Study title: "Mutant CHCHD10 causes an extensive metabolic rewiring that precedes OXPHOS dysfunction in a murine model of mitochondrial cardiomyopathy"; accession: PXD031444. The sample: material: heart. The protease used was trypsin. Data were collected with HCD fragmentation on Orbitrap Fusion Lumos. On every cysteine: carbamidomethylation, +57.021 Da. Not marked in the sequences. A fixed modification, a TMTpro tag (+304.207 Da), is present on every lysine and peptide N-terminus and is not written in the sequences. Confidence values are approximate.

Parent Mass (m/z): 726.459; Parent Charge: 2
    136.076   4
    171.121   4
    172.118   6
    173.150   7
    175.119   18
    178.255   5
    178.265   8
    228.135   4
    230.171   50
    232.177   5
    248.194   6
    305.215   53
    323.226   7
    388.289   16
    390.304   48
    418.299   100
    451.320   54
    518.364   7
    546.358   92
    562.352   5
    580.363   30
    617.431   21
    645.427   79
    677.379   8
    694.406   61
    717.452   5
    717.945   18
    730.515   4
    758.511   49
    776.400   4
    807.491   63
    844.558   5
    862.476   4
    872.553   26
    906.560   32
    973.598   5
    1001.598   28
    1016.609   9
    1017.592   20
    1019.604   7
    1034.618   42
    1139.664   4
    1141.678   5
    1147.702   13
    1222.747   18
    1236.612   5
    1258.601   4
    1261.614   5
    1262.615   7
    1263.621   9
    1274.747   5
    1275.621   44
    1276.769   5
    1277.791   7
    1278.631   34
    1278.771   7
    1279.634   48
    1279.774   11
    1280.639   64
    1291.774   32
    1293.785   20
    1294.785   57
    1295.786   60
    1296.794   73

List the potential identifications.
IQVLNEK (confident)

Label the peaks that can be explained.
451.320 [y1] | 580.363 [y2] | 694.406 [y3] | 807.491 [y4] | 906.560 [y5] | 1034.618 [y6] | 418.299 [b1] | 546.358 [b2] | 645.427 [b3] | 758.511 [b4] | 872.553 [b5] | 1001.598 [b6] | 562.352 [y2-H2O] | 677.379 [y3-NH3] | 1016.609 [y6-H2O] | 1017.592 [y6-NH3] | 390.304 [a1] | 518.364 [a2] | 617.431 [a3] | 730.515 [a4] | 844.558 [a5] | 973.598 [a6] | 717.452 [p-H2O²⁺] | 717.945 [p-NH3²⁺] | 228.135 [QV internal] | 305.215 [tag ion]

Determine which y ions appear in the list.
y1, y2, y3, y4, y5 and y6.

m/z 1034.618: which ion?
At m/z 1034.618: y6, corresponding to the last 6 residues (QVLNEK), charge 1+.